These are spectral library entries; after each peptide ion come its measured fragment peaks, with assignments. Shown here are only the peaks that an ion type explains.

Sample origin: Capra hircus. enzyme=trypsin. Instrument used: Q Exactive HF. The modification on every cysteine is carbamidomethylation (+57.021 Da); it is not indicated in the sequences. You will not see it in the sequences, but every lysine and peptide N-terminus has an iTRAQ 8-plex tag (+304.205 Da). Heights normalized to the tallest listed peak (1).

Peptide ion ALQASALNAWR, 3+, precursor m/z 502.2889
101.071[0.392] <imm Q>,158.093[0.083] <y1-NH3>,159.092[0.109] <imm W>,175.119[0.228] <y1>,344.172[0.063] <y2-NH3>,348.252[0.117] <a1>,361.202[0.048] <y2>,376.246[1.000] <b1>
432.235[0.061] <y3>,461.335[0.081] <a2>,489.331[0.383] <b2>,529.250[0.048] <y4-NH3>,546.279[0.201] <y4>,617.387[0.186] <b3>,659.359[0.162] <y5>,688.420[0.054] <b4>
730.401[0.132] <y6>,817.435[0.216] <y7>,888.471[0.140] <y8>
Confidence in the match: high

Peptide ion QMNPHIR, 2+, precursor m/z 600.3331
101.071[0.090] <imm Q>,104.053[0.121] <imm M>,110.071[1.000] <imm H>,175.119[0.798] <y1>,288.204[0.163] <y2>,305.211[0.205] <cleaved tag>,405.279[0.140] <a1>,408.235[0.227] <y3-NH3>
433.266[0.394] <b1>,505.290[0.285] <y4-NH3>,522.313[0.522] <y4>,564.304[0.176] <b2>,591.818[0.106] <prec-NH3++>,619.333[0.207] <y5-NH3>,636.361[0.258] <y5>,661.327[0.073] <b3-NH3>
678.346[0.468] <b3>,767.399[0.341] <y6>,775.411[0.090] <b4>,884.466[0.074] <a5>,912.472[0.099] <b5>
Confidence in the match: high

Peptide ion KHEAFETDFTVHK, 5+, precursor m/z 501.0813
102.055[0.186] <imm E>,110.071[0.805] <imm H>,292.194[0.151] <b2+++>,294.692[0.197] <y2++>,305.208[0.304] <cleaved tag>,335.207[0.229] <b3+++>,358.887[0.173] <b4+++>,369.257[0.512] <b1++>
437.788[0.156] <b2++>,451.314[1.000] <y1>,588.375[0.143] <y2>,783.922[0.129] <b8++>
Confidence in the match: fairly high

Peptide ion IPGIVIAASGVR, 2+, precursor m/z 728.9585
155.082[0.062] <PG internal>,175.119[0.110] <y1>,268.166[0.100] <PGI internal>,314.183[0.015] <y3-NH3>,367.235[0.156] <PGIV internal>,390.296[0.105] <a1>,401.209[0.017] <y4-NH3>,418.294[0.326] <b1>
480.319[0.060] <PGIVI internal>,489.278[0.038] <y5>,551.352[0.041] <PGIVIA internal>,560.314[0.042] <y6>,673.402[0.046] <y7>,772.468[0.043] <y8>,942.578[0.057] <y10>,1021.619[0.024] <y11-H2O>
1022.612[0.047] <y11-NH3>,1039.627[1.000] <y11>
Confidence in the match: high